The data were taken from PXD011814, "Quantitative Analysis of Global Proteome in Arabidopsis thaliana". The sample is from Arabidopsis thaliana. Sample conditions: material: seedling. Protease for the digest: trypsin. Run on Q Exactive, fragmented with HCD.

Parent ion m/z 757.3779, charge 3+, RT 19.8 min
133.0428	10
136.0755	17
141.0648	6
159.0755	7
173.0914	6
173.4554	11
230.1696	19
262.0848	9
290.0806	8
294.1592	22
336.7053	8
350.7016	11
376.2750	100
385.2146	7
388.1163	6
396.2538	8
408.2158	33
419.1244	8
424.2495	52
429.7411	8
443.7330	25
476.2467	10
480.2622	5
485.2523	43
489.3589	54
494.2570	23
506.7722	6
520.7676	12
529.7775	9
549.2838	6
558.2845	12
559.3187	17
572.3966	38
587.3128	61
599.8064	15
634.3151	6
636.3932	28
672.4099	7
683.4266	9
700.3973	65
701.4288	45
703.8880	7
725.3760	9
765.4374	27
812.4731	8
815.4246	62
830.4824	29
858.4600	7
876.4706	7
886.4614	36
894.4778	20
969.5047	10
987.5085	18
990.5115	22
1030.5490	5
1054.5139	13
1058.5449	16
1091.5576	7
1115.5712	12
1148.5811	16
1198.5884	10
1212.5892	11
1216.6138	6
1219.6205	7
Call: [TMT6plex]-GHYLN[Deamidated]ATAGTC[Carbamidomethyl]EEM[Oxidation]IK[TMT6plex] - weak, 50% / [TMT6plex]-GHYLN[Deamidated]ATAGTC[Carbamidomethyl]EEM[Oxidation]LK[TMT6plex] - weak, 50%
Observed mass: 2269.112 Da
Ions assigned (best match): {"133.0428": "imm C(cam)", "136.0755": "imm Y", "141.0648": "internal GT-H2O", "159.0755": "internal GT", "173.0914": "internal AT", "230.1696": "tag ion", "262.0848": "internal TC[Carbamidomethyl]", "290.0806": "internal C[Carbamidomethyl]E", "294.1592": "b(3)++", "350.7016": "b(4)++", "376.2750": "y(1)", "396.2538": "a(2)", "408.2158": "b(5)++", "419.1244": "internal C[Carbamidomethyl]EE", "424.2495": "b(2)", "443.7330": "b(6)++", "485.2523": "b(7)-H2O++", "489.3589": "y(2)", "494.2570": "b(7)++", "520.7676": "b(8)-H2O++", "529.7775": "b(8)++", "549.2838": "b(9)-H2O++", "558.2845": "b(9)++", "559.3187": "a(3)", "572.3966": "y(3)-CH4SO", "587.3128": "b(3)", "599.8064": "b(10)-H2O++", "636.3932": "y(3)", "700.3973": "b(4)", "765.4374": "y(4)", "815.4246": "b(5)", "830.4824": "y(5)-CH4SO", "858.4600": "a(6)", "876.4706": "y(5)-H2O", "886.4614": "b(6)", "894.4778": "y(5)", "969.5047": "b(7)-H2O", "987.5085": "b(7)", "990.5115": "y(6)-CH4SO", "1030.5490": "a(8)", "1054.5139": "y(6)", "1058.5449": "b(8)", "1091.5576": "y(7)-CH4SO", "1115.5712": "b(9)", "1148.5811": "y(8)-CH4SO", "1216.6138": "b(10)", "1219.6205": "y(9)-CH4SO"}